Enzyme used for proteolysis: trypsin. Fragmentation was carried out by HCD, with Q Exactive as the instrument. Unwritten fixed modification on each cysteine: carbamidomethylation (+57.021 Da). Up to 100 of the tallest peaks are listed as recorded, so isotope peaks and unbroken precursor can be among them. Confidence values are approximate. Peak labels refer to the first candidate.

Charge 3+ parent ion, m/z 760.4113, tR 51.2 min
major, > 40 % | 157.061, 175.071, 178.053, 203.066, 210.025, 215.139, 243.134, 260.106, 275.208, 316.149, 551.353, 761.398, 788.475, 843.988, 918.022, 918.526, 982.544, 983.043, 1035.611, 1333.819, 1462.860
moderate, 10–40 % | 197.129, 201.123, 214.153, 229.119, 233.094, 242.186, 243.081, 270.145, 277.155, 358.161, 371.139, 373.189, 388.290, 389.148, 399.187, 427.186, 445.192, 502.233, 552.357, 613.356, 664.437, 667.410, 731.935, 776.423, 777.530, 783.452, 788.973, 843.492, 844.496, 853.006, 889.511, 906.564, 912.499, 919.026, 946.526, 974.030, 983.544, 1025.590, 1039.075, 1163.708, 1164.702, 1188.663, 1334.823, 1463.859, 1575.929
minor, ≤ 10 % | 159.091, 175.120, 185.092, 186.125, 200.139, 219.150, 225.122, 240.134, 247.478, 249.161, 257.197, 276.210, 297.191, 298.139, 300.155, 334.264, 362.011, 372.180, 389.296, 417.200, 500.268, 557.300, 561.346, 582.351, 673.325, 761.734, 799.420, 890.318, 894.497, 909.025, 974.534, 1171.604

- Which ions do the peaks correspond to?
  275.208 [y2], 388.290 [y3], 551.353 [y4], 664.437 [y5], 777.530 [y6], 906.564 [y7], 1035.611 [y8], 1163.708 [y9], 582.351 [y9++], 1333.819 [y11], 667.410 [y11++], 1462.860 [y12], 731.935 [y12++], 1575.929 [y13], 788.475 [y13++], 918.022 [y15++], 982.544 [y16++], 1039.075 [y17++], 203.066 [b2], 316.149 [b3], 445.192 [b4], 257.197 [y2-H2O], 843.492 [y14-H2O++], 843.988 [y14-NH3++], 909.025 [y15-H2O++], 974.030 [y16-NH3++], 298.139 [b3-H2O], 427.186 [b4-H2O], 175.071 [a2], 417.200 [a4], 201.123 [internal-DL-CO], 215.139 [internal-LE-CO], 225.122 [internal-LE-H2O], 229.119 [internal-DL], 242.186 [internal-LK], 243.134 [internal-LE], 249.161 [internal-IY-CO], 260.106 [internal-MQ], 277.155 [internal-IY], 300.155 [internal-IEG], 358.161 [internal-DLE], 371.139 [internal-EMQ-H2O], 373.189 [internal-MQI], 389.148 [internal-EMQ], 502.233 [internal-LEMQ], 276.210 [y2 13C], 389.296 [y3 13C], 552.357 [y4 13C], 788.973 [y13++ 13C], 844.496 [y14-NH3++ 13C], 918.526 [y15++ 13C], 919.026 [y15++ 13C2], 974.534 [y16-NH3++ 13C], 983.043 [y16++ 13C], 983.544 [y16++ 13C2], 1164.702 [y9 13C], 1334.823 [y11 13C], 1463.859 [y12 13C]

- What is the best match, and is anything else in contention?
  SDLEMQIEGLKEELIYLKK
Confidence in the match: very high

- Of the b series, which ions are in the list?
  b2, b3 and b4.

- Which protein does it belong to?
  Keratin, type I cytoskeletal 13-like isoform X1 (LOC106597822, A0ABM3CKX1), residues 259 to 277; number of other genes with the same peptide: 8.